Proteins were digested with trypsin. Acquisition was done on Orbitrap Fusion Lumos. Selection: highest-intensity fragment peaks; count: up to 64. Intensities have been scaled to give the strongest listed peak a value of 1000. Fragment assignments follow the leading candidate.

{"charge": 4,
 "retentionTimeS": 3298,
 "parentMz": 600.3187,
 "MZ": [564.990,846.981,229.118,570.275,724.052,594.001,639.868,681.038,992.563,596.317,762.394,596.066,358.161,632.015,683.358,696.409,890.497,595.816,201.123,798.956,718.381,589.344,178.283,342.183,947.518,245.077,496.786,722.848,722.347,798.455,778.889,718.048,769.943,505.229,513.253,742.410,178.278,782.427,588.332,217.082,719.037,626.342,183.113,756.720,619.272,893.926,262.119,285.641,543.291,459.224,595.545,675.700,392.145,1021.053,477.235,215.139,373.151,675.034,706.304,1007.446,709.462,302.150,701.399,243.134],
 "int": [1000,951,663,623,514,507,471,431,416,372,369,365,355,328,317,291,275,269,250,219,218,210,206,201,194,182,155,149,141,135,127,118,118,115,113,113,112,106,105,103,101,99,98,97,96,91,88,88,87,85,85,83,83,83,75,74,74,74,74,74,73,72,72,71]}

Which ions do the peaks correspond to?
a(2) = 201.123; int(IT) = 215.139; int(DE-CO) = 217.082; b(2) = 229.118; int(DE) = 245.077; int(FN) = 262.119; y(6)^2 = 285.641; int(PGF) = 302.150; y(7)^2 = 342.183; b(3) = 358.161; int(DEF) = 392.145; a(4) = 477.235; y(10)^2 = 496.786; b(4) = 505.229; y(5) = 513.253; y(21)^4 = 543.291; y(17)^3 = 564.990; y(6) = 570.275; y(12)^2 = 589.344; y(18)^3 = 594.001; p-H2O^4 = 595.816; p-NH3^4 = 596.066; p-NH3^4 isotope = 596.317; b(5) = 619.272; y(19)^3 = 632.015; y(13)^2 = 639.868; y(20)^3 = 681.038; y(7) = 683.358; y(14)^2 = 696.409; b(6) = 706.304; y(21)^3 = 724.052; y(22)^3 = 762.394; y(15)^2 = 769.943; y(8) = 782.427; y(16)^2 = 798.455; y(16)^2 isotope = 798.956; y(17)^2 = 846.981; y(18)^2 = 890.497; y(19)^2 = 947.518; y(10) = 992.563; b(9) = 1007.446; y(20)^2 = 1021.053

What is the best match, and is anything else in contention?
IDEFNSPGFITGKPLVLGGSHGR
Posterior probability: 0.99